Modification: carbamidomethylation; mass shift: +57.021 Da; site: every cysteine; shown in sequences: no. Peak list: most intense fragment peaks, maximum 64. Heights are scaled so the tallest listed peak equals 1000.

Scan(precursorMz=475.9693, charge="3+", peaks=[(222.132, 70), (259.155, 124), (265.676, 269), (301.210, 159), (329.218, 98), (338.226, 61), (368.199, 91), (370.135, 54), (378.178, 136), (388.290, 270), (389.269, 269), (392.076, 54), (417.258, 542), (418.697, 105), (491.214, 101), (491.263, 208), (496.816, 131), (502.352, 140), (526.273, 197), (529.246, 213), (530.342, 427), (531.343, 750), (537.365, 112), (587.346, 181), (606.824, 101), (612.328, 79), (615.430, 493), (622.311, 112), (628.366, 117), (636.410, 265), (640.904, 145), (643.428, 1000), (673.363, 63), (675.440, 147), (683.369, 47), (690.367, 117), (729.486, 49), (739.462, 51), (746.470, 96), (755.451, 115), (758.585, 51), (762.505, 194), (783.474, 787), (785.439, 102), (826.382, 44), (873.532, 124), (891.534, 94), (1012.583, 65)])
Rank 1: RFLLLFTFLKK [confident]
Modifications: none
Monoisotopic mass: 1424.8908 Da
Precursor mass error: -3.3 ppm
Intensity explained: 52%
Bonds covered: 6 of 10
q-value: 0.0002
From protein: ATP-dependent RNA helicase DDX18 (Ddx18, Q8K363)
Location: 402-412
Organism: Mus musculus
Neutral mass: 1424.886 Da
Order taken from the database: R1-L3, L9-K11
What each peak is:
m/z 388.29: y3
m/z 636.41: y5
m/z 783.47: y6
m/z 417.26: b3
m/z 530.34: b4
m/z 265.68: b4²⁺
m/z 643.43: b5
m/z 891.53: b7
m/z 496.82: y8-NH3²⁺
m/z 873.53: b7-H2O
m/z 389.27: a3
m/z 502.35: a4
m/z 615.43: a5

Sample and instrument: Species sampled: Mus musculus. The sample: treatment: proximity-dependent biotinylation of Lima1 interactors; extract: anti-biotin antibody enrichment of biotinylated peptides. Cleavage enzyme: trypsin. The spectra were recorded on timsTOF Pro. Where isotope peaks gave a fragment's charge, it was converted to its singly charged m/z.